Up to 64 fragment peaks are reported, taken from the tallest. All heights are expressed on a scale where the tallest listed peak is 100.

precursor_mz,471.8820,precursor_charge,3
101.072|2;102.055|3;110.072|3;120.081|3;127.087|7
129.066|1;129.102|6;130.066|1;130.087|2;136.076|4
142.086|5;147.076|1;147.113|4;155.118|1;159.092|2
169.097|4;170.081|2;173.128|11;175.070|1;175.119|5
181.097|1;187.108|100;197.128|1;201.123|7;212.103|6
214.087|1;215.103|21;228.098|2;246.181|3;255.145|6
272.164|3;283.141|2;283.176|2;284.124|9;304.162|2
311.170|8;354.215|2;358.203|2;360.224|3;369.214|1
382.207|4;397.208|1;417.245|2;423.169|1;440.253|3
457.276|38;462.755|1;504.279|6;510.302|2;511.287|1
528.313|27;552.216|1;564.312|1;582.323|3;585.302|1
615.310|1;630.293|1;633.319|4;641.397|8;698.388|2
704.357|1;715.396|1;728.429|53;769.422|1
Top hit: FM(ox)GAEASAESIER
Confidence in the match: 0.90
Modified residues: oxidation on M2
Monoisotopic mass: 1412.6242 Da
Bonds covered: 8 of 12
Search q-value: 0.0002
From protein: Amino acid transporter heavy chain SLC3A1 (Slc3a1, Q91WV7)
Species: Mus musculus
Measured neutral mass: 1412.624 Da
Stretches of unproven order: F1-A4, A6-S7
Fragment ions: {"175.119": "y1", "304.162": "y2", "417.245": "y3", "504.279": "y4", "633.319": "y5", "704.357": "y6", "423.169": "b4", "552.216": "b5", "615.310": "y5-H2O", "102.055": "imm E", "120.081": "imm F"}
Probably mixed in: DVSLAPNVK (2+, m/z 471.77): y1 147.113, b2 215.103, y2 246.181, y3 360.224, y4 457.276, y5 528.313, y6 641.397, y7 728.429

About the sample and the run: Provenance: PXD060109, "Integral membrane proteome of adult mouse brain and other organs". Sample source (organism): Mus musculus. Conditions of this sample: genotype: wild type; material: kidney; extract: integral membrane fraction (carbonate-extracted); time: adult. Protease used: trypsin.